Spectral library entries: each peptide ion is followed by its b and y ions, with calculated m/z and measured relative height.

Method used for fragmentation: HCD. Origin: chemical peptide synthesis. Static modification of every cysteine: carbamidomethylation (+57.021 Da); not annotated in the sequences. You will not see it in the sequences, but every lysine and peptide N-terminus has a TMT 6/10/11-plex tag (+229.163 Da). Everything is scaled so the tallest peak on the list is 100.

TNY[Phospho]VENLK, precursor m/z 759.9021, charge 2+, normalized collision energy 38
331.2179,42 <b1>|376.2757,100 <y1>|445.2608,33 <b2>|489.3598,37 <y2>|603.4027,40 <y3>
688.2905,27 <b3>|732.4453,35 <y4>|787.3589,16 <b4>|831.5137,17 <y5>|916.4015,17 <b5>
1030.4445,22 <b6>|1074.5433,5 <y6>|1143.5284,12 <b7>|1188.5863,8 <y7>

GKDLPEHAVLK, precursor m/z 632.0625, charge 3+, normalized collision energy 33
376.2757,49 <y1>|380.2419,100 <b3++>|398.7657,37 <y5++>|436.7839,38 <b4++>|485.3103,12 <b5++>
489.3598,49 <y2>|511.8134,29 <y7++>|549.8316,60 <b6++>|568.3555,41 <y8++>|588.4282,58 <y3>
618.3611,100 <b7++>|653.8796,73 <b8++>|659.4653,58 <y4>|703.4138,46 <b9++>|759.4765,42 <b3>
759.9559,18 <b10++>|796.5242,16 <y5>|872.5605,14 <b4>|925.5668,6 <y6>|1022.6196,10 <y7>
1098.6559,11 <b6>|1135.7036,14 <y8>

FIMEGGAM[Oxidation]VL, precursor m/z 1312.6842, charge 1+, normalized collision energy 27
377.2386,23 <b1>|490.3227,55 <b2>|621.3632,49 <b3>|692.3284,4 <y7>|750.4058,100 <b4>
807.4272,31 <b5>|823.3688,5 <y8>|864.4487,38 <b6>|935.4858,87 <b7>|936.4529,5 <y9>
1082.5212,61 <b8>|1181.5896,79 <b9>

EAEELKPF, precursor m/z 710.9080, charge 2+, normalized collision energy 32
166.0863,1 <y1>|430.2499,30 <b2>|559.2925,35 <b3>|628.3685,72 <b7++>|688.3351,95 <b4>
733.4810,100 <y4>|862.5236,19 <y5>|991.5662,19 <y6>

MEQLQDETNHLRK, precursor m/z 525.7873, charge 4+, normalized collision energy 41
361.2107,35 <b1>|376.2757,18 <y1>|391.7635,4 <y4++>|448.7850,7 <y5++>|490.2533,76 <b2>
499.3088,19 <y6++>|532.3768,3 <y2>|563.8301,27 <y7++>|618.3119,100 <b3>|621.3436,47 <y8++>
685.3729,18 <y9++>|731.3959,15 <b4>

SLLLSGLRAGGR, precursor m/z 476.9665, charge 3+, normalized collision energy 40
175.1190,27 <y1>|232.1404,2 <y2>|258.6537,3 <y5++>|289.1619,13 <y3>|315.1957,4 <y6++>
317.2022,30 <b1>|343.7065,5 <y7++>|360.1990,38 <y4>|387.2225,5 <y8++>|430.2863,94 <b2>
443.7645,10 <y9++>|500.3065,12 <y10++>|535.3502,3 <b8++>|543.3704,100 <b3>|556.8486,16 <y11++>
627.8902,11 <b11++>|629.3842,3 <y6>|656.4544,22 <b4>|686.4056,3 <y7>|743.4865,7 <b5>
773.4377,6 <y8>|800.5079,14 <b6>|886.5217,7 <y9>

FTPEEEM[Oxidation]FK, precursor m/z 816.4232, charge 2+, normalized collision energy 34
376.2757,30 <y1>|377.2386,70 <b1>|478.2863,100 <b2>|523.3442,18 <y2>|577.7837,5 <y7++>
628.3075,2 <y8++>|670.3796,5 <y3>|704.3817,13 <b4>|799.4221,6 <y4>|833.4243,13 <b5>
928.4647,4 <y5>|962.4669,12 <b6>|1057.5073,2 <y6>|1109.5022,2 <b7>|1154.5601,18 <y7>
1255.6078,5 <y8>

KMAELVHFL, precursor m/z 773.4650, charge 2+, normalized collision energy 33
279.1703,6 <y2>|416.2292,32 <y3>|459.7778,17 <b4++>|515.2977,3 <y4>|516.3198,44 <b5++>
565.8540,81 <b6++>|587.4281,4 <b1>|628.3817,1 <y5>|634.3835,100 <b7++>|707.9177,25 <b8++>
718.4686,2 <b2>|789.5057,3 <b3>|918.5483,13 <b4>|1031.6323,23 <b5>|1130.7008,45 <b6>
1267.7596,1 <b7>